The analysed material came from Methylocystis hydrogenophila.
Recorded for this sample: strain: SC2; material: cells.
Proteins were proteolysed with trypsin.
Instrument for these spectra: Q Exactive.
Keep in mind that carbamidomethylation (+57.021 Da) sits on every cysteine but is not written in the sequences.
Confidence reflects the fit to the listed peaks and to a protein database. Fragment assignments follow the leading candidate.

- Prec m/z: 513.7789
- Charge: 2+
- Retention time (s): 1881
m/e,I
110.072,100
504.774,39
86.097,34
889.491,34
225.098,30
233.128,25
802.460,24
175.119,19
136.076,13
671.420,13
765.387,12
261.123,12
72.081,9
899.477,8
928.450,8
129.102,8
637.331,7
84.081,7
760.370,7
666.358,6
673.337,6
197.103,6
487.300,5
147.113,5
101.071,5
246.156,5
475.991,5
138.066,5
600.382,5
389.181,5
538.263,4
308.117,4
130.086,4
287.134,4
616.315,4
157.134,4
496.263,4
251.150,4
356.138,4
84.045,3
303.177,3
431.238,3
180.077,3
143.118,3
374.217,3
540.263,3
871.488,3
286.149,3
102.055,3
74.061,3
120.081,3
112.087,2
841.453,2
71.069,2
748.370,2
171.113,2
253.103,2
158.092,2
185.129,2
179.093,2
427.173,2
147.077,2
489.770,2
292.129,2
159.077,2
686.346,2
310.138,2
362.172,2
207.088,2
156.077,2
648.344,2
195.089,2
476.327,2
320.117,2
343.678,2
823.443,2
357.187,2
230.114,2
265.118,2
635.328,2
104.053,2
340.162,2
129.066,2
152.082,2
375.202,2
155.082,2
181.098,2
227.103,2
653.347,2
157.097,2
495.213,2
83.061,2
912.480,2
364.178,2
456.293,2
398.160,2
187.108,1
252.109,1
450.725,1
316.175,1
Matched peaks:
84.045 Q-NH3 immonium
86.097 L/I immonium
101.071 Q immonium
104.053 M immonium
110.072 H immonium
112.087 R-NH3 immonium
157.134 int. AL-CO
158.092 y1-NH3
175.119 y1
185.129 int. AL
197.103 a2
207.088 b2-H2O
225.098 b2
286.149 y2-NH3
303.177 y2
356.138 b3
357.187 y3-NH3
374.217 y3
427.173 b4
487.300 y4
504.774 parent-H2O++
540.263 b5
600.382 y5
635.328 b6-H2O
653.347 b6
671.420 y6
802.460 y7
871.488 y8-H2O
889.491 y8
Best hit: HSMALIAQR
Chance of being right: 99%
Also possible: none
Modified residues: none; Elemental formula: C43H75N15O12S; Theoretical neutral mass: 1025.5440 Da; Precursor mass error: -0.8 ppm; Matched intensity: 57%; Bonds covered: 8 of 8; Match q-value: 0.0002; Neutral mass: 1025.543 Da; Residues whose order the peaks leave open: none